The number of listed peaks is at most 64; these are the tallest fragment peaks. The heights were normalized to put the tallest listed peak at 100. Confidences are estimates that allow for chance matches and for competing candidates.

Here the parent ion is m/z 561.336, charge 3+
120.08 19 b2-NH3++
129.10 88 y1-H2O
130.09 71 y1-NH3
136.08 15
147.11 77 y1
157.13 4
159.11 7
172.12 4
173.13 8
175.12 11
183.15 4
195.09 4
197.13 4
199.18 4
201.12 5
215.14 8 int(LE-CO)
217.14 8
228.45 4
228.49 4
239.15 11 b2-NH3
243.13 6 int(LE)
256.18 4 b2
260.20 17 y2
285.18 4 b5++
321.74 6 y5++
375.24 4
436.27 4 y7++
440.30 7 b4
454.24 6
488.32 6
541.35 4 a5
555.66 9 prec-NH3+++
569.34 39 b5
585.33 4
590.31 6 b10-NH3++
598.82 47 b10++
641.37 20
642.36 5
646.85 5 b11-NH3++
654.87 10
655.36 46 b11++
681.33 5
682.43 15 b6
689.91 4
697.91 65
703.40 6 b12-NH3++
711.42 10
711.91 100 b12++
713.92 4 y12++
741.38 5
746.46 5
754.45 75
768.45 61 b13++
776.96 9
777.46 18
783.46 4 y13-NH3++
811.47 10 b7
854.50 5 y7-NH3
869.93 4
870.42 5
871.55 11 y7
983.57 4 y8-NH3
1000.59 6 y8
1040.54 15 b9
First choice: VRALELENDRLLLK, probability 99%
Modified residues: none
Elemental formula: C74H132N22O22
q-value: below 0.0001
Observed mass: 1680.986 Da

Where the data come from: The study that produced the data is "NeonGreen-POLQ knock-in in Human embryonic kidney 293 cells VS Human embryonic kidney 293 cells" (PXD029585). Derived from Homo sapiens. The sample: strain: HEK-293T; material: nuclear extract; extract: mNeonGreen-Trap immunoprecipitation. Proteins were subjected to digestion with trypsin. MS instrument: Orbitrap Exploris 480 | fragmentation: HCD.